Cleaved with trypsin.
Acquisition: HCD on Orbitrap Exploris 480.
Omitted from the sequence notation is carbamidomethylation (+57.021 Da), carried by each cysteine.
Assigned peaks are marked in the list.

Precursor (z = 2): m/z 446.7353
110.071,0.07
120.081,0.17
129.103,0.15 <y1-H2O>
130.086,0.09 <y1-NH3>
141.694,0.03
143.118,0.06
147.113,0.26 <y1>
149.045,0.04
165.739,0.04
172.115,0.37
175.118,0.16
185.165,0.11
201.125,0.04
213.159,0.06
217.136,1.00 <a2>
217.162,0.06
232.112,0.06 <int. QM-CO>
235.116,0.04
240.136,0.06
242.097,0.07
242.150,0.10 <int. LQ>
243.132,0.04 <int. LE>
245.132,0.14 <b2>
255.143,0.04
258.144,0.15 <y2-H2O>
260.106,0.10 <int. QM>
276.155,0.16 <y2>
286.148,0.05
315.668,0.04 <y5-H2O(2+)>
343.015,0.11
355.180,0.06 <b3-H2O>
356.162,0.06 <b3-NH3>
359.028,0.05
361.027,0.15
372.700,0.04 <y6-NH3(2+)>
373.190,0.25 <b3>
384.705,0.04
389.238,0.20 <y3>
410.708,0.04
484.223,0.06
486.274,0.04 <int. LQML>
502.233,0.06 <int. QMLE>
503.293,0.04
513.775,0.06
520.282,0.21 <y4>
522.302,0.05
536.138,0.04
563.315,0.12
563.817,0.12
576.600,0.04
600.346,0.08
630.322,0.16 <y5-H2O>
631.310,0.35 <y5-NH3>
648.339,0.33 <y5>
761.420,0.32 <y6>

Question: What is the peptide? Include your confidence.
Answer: MLQMLEK (confidence 0.99)